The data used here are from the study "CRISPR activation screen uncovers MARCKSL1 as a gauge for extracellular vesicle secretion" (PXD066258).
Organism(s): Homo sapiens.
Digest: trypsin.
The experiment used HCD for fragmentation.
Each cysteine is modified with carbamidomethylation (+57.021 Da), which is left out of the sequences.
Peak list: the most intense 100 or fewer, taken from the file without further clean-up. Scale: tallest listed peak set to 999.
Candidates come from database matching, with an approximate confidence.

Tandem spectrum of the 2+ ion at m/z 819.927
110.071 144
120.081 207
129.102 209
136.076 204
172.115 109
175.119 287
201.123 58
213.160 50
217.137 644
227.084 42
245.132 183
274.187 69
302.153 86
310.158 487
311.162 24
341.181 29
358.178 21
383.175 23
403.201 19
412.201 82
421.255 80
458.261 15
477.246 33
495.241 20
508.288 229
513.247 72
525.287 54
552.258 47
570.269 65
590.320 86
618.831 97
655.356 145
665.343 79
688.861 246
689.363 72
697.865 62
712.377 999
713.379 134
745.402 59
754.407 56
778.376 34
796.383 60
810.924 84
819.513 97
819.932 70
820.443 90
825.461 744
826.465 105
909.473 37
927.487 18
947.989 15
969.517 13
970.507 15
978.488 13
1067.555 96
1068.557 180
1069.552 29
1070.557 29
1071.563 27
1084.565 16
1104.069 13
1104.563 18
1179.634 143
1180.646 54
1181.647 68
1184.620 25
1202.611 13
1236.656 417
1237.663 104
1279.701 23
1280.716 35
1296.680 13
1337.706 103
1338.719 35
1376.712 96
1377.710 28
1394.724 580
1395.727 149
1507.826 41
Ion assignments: y6 712.377; y7 825.461; a2 217.137; y11 1394.724; y9 1236.656; y1 175.119; y11-H2O 2+ 688.861; y4 508.288; imm. F 120.081; b2 245.132; y11 iso1 1395.727; y5 655.356; y8 1179.634; y6 iso1 713.379; y7 iso1 826.465; y9 iso1 1237.663; y10 1337.706; y9 2+ 618.831; y11-H2O 1376.712; y8 2+ 590.320; b3 302.153; precursor-H2O 2+ 810.924; int GK[+226.0776] 412.201; y3 421.255; int TGK[+226.0776] 513.247; y11-H2O 2+ iso1 689.363; precursor 2+ 819.932; y2 274.187; y8 iso2 1181.647; int GTGK[+226.0776] 570.269; y11 2+ 697.865; b6-H2O 796.383; y12-H2O 2+ 745.402; y12 2+ 754.407; int GK[+226.0776]L 525.287; y8 iso1 1180.646; b7-H2O 909.473; y10 iso1 1338.719; y11-H2O iso1 1377.710; int TGK[+226.0776]-H2O 495.241; b4 403.201; b7 927.487
Candidates: {"MLGTGK[+226.0776]LGFSFVR": "probable"}
Modifications: biotinylation on K6
Intensity explained: 74%
Cleavages seen: 12 of 12
Precursor neutral mass: 1637.839 Da
Order not shown by the fragments: none